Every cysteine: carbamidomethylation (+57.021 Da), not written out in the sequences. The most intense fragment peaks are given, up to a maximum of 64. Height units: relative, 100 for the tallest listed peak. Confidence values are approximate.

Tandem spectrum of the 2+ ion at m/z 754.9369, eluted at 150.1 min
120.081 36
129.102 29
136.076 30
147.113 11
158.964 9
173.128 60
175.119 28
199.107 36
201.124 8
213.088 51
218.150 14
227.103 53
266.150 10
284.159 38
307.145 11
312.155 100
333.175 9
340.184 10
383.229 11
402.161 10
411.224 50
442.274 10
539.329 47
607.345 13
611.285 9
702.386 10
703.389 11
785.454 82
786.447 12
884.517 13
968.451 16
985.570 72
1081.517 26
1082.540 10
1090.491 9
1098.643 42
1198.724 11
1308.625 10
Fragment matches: 173.13 internal-TV-CO; 175.12 y1; 201.12 internal-TV; 213.09 b2; 284.16 a3; 312.16 b3; 383.23 a4; 411.22 b4; 607.35 b6-H2O; 785.45 y7; 884.52 y8; 985.57 y9; 1098.64 y10
Candidates:
#1 [Delta:H(2)C(2)]-EGVVITVPAIISER 0.90
PTMs: an acetaldehyde adduct on the N-terminus
Calculated monoisotopic mass: 1507.8610 Da
Error: -1.2 ppm
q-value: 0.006
Protein match: Synaptosomal-associated protein 47 (Snap47, Q8R570)
Residues: 206-219
Protein's organism: Mus musculus
Measured neutral mass: 1507.859 Da
Order taken from the database: E1-G2, P8-E13

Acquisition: The sample was sourced from Mus musculus. The digestion used trypsin. Source instrument: Q Exactive Plus.